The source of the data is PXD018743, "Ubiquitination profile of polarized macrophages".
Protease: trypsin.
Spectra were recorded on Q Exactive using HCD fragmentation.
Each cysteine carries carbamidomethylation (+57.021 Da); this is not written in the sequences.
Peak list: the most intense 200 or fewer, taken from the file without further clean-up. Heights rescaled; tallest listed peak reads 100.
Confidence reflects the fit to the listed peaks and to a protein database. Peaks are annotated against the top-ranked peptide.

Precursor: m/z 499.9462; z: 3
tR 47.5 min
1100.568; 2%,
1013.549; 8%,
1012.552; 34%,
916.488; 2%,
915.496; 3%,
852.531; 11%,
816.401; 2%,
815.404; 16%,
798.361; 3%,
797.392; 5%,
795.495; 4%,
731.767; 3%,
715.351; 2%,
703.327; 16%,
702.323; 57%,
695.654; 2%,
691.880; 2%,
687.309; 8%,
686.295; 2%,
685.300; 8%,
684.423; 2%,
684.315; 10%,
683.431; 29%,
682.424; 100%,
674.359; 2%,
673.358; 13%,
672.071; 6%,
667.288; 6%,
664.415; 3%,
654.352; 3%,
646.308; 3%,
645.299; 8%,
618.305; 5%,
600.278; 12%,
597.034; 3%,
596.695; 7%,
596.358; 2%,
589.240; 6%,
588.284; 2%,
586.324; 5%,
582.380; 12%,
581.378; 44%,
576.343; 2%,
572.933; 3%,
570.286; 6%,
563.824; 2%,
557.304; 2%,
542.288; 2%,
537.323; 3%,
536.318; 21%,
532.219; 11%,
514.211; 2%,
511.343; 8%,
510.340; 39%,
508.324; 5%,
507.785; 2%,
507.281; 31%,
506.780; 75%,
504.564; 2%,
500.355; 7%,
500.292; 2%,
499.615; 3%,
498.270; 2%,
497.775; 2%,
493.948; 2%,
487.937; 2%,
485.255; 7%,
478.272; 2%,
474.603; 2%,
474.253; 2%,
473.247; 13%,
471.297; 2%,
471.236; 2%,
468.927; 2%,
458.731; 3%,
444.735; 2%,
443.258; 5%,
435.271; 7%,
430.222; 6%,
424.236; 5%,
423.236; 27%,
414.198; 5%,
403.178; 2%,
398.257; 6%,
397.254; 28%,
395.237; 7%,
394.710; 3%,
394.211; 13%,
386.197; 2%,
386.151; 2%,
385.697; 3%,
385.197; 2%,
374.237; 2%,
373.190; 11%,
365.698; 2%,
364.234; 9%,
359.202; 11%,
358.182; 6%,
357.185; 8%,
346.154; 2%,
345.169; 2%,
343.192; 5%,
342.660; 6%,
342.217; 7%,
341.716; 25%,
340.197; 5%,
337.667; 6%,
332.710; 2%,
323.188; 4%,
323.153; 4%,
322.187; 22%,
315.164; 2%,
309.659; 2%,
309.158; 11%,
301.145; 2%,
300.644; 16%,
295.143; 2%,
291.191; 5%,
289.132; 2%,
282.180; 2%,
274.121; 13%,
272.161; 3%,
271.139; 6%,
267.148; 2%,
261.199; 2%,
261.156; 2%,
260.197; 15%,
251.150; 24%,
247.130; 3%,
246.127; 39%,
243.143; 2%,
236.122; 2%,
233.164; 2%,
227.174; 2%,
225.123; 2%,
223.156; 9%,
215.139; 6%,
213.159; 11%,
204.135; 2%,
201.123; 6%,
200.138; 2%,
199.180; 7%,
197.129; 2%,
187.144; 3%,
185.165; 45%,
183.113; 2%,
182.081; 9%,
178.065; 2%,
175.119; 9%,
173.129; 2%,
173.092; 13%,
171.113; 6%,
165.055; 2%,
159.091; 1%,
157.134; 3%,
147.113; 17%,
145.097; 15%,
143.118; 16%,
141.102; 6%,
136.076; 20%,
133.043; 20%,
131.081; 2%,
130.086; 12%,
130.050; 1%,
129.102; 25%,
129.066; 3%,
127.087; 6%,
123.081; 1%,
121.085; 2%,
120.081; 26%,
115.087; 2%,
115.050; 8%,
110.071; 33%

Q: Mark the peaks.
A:
175.119  y_1 +R
359.202  y_3 +PS
473.247  y_4 +N
586.324  y_5 +I
673.358  y_6 +S
915.496  y_7 +K[GG]
1012.552  y_8 +P
506.780  y_8²⁺
213.159  b_2 +VI
373.190  b_3 +C
497.775  y_8-H2O²⁺
498.270  y_8-NH3²⁺
185.165  a_2
493.948  precursor-H2O³⁺
133.043  immonium C(cam)
474.253  y_4 isotope
507.281  y_8²⁺ isotope
507.785  y_8²⁺ 2nd isotope
674.359  y_6 isotope
1013.549  y_8 isotope

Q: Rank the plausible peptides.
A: VICIPK[GG]SINPSR
Probability: 99%

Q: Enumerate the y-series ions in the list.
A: y1, y3, y4, y5, y6, y7 and y8.

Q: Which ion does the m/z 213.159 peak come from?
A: Peak m/z 213.159 -> b_2: the first 2 residues (VI), charge 1+.

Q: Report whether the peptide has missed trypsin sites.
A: Missed sites: 0.